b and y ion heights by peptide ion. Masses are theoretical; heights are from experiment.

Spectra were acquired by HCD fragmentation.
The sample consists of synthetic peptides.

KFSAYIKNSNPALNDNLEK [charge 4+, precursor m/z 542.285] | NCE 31
BEGIN PEAKS
'1013.526' '1' y9
'916.473' '4' y8
'845.436' '59' y7
'838.482' '2' b7
'785.415' '1' y14(2+)
'732.352' '48' y6
'717.891' '1' b13(2+)
'710.387' '20' b6
'661.349' '14' b12(2+)
'625.830' '2' b11(2+)
'618.309' '14' y5
'597.303' '15' b5
'578.300' '23' y15(3+)
'577.304' '100' b10(2+)
'555.286' '5' b15(3+)
'523.946' '2' y14(3+)
'520.282' '11' b9(2+)
'507.267' '9' y9(2+)
'503.282' '11' y4
'486.251' '2' y13(3+)
'476.766' '2' b8(2+)
'441.235' '1' b12(3+)
'434.240' '9' b4
'423.222' '3' y7(2+)
'417.556' '1' b11(3+)
'389.239' '6' y3
'385.205' '3' b10(3+)
'366.680' '1' y6(2+)
'363.203' '3' b3
'276.155' '6' y2
'147.113' '10' y1
END PEAKS

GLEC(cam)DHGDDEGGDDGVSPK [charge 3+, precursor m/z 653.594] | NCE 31
BEGIN PEAKS
'1247.502' '15' y13
'1190.481' '4' y12
'1185.411' '4' b11
'1128.390' '11' b10
'1075.454' '8' y11
'999.347' '21' b9
'960.427' '12' y10
'894.834' '90' y17(2+)
'884.320' '9' b8
'831.384' '84' y9
'830.313' '53' y16(2+)
'774.363' '39' y8
'750.298' '13' y15(2+)
'717.341' '25' y7
'712.272' '5' b6
'692.784' '25' y14(2+)
'602.314' '49' y6
'500.177' '5' b9(2+)
'487.287' '51' y5
'430.266' '7' y4
'416.196' '2' y9(2+)
'331.198' '83' y3
'300.155' '7' b3
'244.166' '100' y2
'171.113' '73' b2
'147.113' '17' y1
END PEAKS

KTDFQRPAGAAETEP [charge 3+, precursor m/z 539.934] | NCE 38
BEGIN PEAKS
'1273.617' '3' y12
'1272.633' '2' b12
'1143.591' '2' b11
'1126.549' '4' y11
'1072.553' '2' b10
'776.405' '3' b6
'687.344' '4' b13(2+)
'637.312' '8' y12(2+)
'636.820' '10' b12(2+)
'572.299' '12' b11(2+)
'563.778' '3' y11(2+)
'536.780' '7' b10(2+)
'501.262' '3' b9(2+)
'492.245' '1' b4
'345.177' '4' b3
'230.150' '3' b2
'173.092' '3' b3(2+)
'116.071' '100' y1
END PEAKS

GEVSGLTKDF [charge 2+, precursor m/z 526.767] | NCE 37
BEGIN PEAKS
'887.447' '3' b9
'866.462' '9' y8
'767.393' '43' y7
'680.361' '23' y6
'644.325' '2' b7
'623.340' '6' y5
'510.256' '32' y4
'498.256' '2' y9(2+)
'430.193' '2' b5
'409.208' '48' y3
'373.172' '5' b4
'286.140' '13' b3
'281.113' '8' y2
'187.071' '100' b2
'166.086' '51' y1
END PEAKS

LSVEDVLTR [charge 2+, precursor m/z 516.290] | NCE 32
BEGIN PEAKS
'918.489' '65' y8
'831.457' '36' y7
'732.389' '49' y6
'643.330' '1' b6
'603.346' '100' y5
'544.261' '1' b5
'488.319' '12' y4
'459.748' '1' y8(2+)
'429.234' '2' b4
'416.232' '3' y7(2+)
'389.251' '8' y3
'366.698' '1' y6(2+)
'300.192' '1' b3
'276.167' '4' y2
'201.123' '43' b2
'175.119' '15' y1
END PEAKS

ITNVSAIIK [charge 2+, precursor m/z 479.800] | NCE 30
BEGIN PEAKS
'845.509' '85' y8
'744.461' '100' y7
'699.404' '3' b7
'630.419' '25' y6
'586.320' '8' b6
'531.350' '40' y5
'444.318' '8' y4
'428.250' '2' b4
'423.258' '4' y8(2+)
'373.281' '9' y3
'372.734' '1' y7(2+)
'329.182' '7' b3
'260.197' '14' y2
'215.139' '34' b2
'147.113' '11' y1
END PEAKS

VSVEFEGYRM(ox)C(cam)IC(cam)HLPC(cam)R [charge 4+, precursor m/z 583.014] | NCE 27
BEGIN PEAKS
'1022.436' '10' y15(2+)
'957.915' '10' y14(2+)
'949.423' '1' b15(2+)
'884.381' '7' y13(2+)
'842.376' '4' y6
'819.860' '8' y12(2+)
'791.349' '2' y11(2+)
'744.336' '100' b12(2+)
'743.994' '91' y17(3+)
'714.983' '73' y16(3+)
'709.817' '1' y10(2+)
'681.960' '51' y15(3+)
'638.946' '30' y14(3+)
'589.923' '5' y13(3+)
'562.287' '1' b5
'546.909' '4' y12(3+)
'545.286' '5' y4
'432.202' '14' y3
'421.692' '1' y6(2+)
'415.219' '1' b4
'341.676' '2' y5(2+)
'273.147' '1' y4(2+)
'187.108' '26' b2
'175.119' '1' y1
END PEAKS

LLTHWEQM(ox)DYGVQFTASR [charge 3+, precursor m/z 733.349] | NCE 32
BEGIN PEAKS
'1390.610' '15' b11
'1170.525' '31' b9
'1143.543' '11' y10
'1028.516' '14' y9
'908.462' '30' b7
'865.453' '100' y8
'808.431' '24' y7
'709.363' '92' y6
'651.361' '9' b5
'585.766' '31' b9(2+)
'581.304' '78' y5
'434.236' '29' y4
'333.188' '12' y3
'262.151' '11' y2
'227.175' '11' b2
'175.119' '16' y1
END PEAKS

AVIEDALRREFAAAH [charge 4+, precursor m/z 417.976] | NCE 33
BEGIN PEAKS
'749.892' '3' y13(2+)
'721.891' '5' b13(2+)
'693.350' '23' y12(2+)
'686.373' '6' b12(2+)
'650.854' '2' b11(2+)
'628.828' '10' y11(2+)
'571.315' '10' y10(2+)
'535.796' '2' y9(2+)
'533.286' '8' y14(3+)
'516.257' '4' y5
'500.264' '92' y13(3+)
'479.254' '1' y8(2+)
'462.569' '22' y12(3+)
'419.555' '12' y11(3+)
'401.204' '1' y7(2+)
'381.212' '16' y10(3+)
'369.188' '2' y4
'319.839' '1' y8(3+)
'298.151' '3' y3
'284.197' '2' b3
'227.114' '12' y2
'171.113' '19' b2
'156.077' '100' y1
END PEAKS

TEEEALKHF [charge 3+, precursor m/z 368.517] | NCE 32
BEGIN PEAKS
'801.399' '6' b7
'744.404' '8' y6
'615.361' '23' y5
'544.324' '15' y4
'431.240' '23' y3
'308.184' '10' y5(2+)
'303.145' '100' y2
'231.098' '51' b2
'166.086' '52' y1
END PEAKS

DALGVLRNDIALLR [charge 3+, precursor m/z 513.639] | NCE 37
BEGIN PEAKS
'839.473' '5' b8
'814.478' '6' y7
'700.435' '3' y6
'676.922' '42' y12(2+)
'620.380' '100' y11(2+)
'591.870' '9' y10(2+)
'585.408' '11' y5
'542.335' '16' y9(2+)
'485.793' '3' y8(2+)
'472.324' '13' y4
'401.287' '3' y3
'357.177' '3' b4
'288.203' '3' y2
'187.071' '17' b2
'175.119' '15' y1
END PEAKS

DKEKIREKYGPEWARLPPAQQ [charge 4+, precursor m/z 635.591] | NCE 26
BEGIN PEAKS
'1133.111' '5' b19(2+)
'1000.539' '1' b16(2+)
'830.428' '1' b13(2+)
'798.429' '78' b20(3+)
'755.743' '100' b19(3+)
'737.388' '4' b12(2+)
'732.064' '10' b18(3+)
'723.064' '1' y18(3+)
'699.713' '17' b17(3+)
'667.362' '20' b16(3+)
'629.667' '13' b15(3+)
'624.341' '3' b10(2+)
'595.830' '2' b9(2+)
'577.634' '1' b14(3+)
'553.954' '2' b13(3+)
'540.278' '3' y5
'514.298' '3' b8(2+)
'501.267' '2' b4
'491.928' '1' b12(3+)
'443.225' '1' y4
'373.172' '2' b3
'346.172' '1' y3
'275.135' '4' y2
'244.129' '2' b2
'147.076' '42' y1
END PEAKS